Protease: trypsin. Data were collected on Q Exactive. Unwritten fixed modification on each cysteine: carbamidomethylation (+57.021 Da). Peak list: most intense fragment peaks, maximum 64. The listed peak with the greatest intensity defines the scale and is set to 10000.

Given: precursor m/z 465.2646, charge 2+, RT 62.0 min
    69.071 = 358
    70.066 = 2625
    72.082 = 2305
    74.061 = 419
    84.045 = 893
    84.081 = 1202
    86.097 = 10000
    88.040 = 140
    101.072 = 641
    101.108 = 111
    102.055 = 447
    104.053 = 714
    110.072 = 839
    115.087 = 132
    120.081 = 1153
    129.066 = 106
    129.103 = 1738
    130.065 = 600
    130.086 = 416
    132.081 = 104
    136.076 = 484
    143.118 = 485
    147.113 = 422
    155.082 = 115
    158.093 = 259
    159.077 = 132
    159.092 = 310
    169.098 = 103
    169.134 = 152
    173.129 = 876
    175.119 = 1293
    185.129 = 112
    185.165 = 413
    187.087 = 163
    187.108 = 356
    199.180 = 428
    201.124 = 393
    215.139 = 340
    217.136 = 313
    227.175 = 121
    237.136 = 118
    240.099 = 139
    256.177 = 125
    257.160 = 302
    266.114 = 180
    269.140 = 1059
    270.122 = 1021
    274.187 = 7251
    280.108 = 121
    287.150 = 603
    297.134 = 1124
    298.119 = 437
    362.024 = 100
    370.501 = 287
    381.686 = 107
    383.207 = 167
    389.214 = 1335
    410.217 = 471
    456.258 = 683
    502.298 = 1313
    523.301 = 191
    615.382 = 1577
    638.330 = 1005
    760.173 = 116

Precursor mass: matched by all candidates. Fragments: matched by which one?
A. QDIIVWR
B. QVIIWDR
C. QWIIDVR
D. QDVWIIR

Option C. Looking at matched b and y ions, we get 1 for A, 1 for B, 5 for C and 1 for D.

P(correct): 99%
Interpreted peaks: 175.119 y1 | 274.187 y2 | 389.214 y3 | 502.298 y4 | 615.382 y5 | 158.093 y1-NH3 | 256.177 y2-H2O | 257.160 y2-NH3 | 297.134 b2-H2O | 298.119 b2-NH3 | 410.217 b3-H2O | 523.301 b4-H2O | 638.330 b5-H2O | 101.072 a1 | 287.150 a2 | 456.258 parent-H2O 2+ | 199.180 internal II-CO | 227.175 internal II | 72.082 imm V | 84.045 imm Q-NH3 | 86.097 imm L/I | 88.040 imm D | 159.092 imm W